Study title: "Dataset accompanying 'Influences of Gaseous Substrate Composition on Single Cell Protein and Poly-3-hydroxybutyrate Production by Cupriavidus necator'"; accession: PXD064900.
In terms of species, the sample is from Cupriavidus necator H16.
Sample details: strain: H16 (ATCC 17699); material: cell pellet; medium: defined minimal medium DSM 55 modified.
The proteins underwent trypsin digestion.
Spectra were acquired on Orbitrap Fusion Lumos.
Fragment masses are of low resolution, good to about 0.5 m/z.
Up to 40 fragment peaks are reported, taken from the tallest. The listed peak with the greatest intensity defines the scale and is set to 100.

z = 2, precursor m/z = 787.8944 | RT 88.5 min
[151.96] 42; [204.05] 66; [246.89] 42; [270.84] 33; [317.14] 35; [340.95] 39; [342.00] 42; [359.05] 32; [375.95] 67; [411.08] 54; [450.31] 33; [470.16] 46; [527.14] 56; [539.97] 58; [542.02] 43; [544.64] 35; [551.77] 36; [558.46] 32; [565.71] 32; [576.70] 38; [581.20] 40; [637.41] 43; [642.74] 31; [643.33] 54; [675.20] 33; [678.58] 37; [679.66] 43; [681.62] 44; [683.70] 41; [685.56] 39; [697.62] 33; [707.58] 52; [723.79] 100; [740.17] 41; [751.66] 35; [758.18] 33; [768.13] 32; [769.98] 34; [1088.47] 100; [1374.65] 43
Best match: DDQQGPAAAQYIIGK
Probability correct: 0.90
Chemical formula: C68H107N19O24
Theoretical neutral mass: 1573.7736 Da
Mass error: +0.4 ppm
Matched intensity: 21%
Backbone bonds with an ion: 4 of 14
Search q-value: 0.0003
Source protein: ABC-type transporter, periplasmic component: HAAT family (livK1, Q0K8G3)
Species: Cupriavidus necator
Observed mass: 1573.774 Da
Identified fragments:
[151.96] 42 unassigned; [204.05] 66 y2; [246.89] 42 unassigned; [270.84] 33 unassigned; [317.14] 35 y3; [340.95] 39 unassigned; [342.00] 42 b3-NH3; [359.05] 32 b3; [375.95] 67 unassigned; [411.08] 54 unassigned; [450.31] 33 unassigned; [470.16] 46 b4-NH3; [527.14] 56 b5-NH3; [539.97] 58 unassigned; [542.02] 43 unassigned; [544.64] 35 unassigned; [551.77] 36 unassigned; [558.46] 32 unassigned; [565.71] 32 unassigned; [576.70] 38 unassigned; [581.20] 40 unassigned; [637.41] 43 unassigned; [642.74] 31 unassigned; [643.33] 54 unassigned; [675.20] 33 unassigned; [678.58] 37 unassigned; [679.66] 43 unassigned; [681.62] 44 unassigned; [683.70] 41 unassigned; [685.56] 39 unassigned; [697.62] 33 unassigned; [707.58] 52 unassigned; [723.79] 100 unassigned; [740.17] 41 unassigned; [751.66] 35 unassigned; [758.18] 33 unassigned; [768.13] 32 unassigned; [769.98] 34 unassigned; [1088.47] 100 y11; [1374.65] 43 unassigned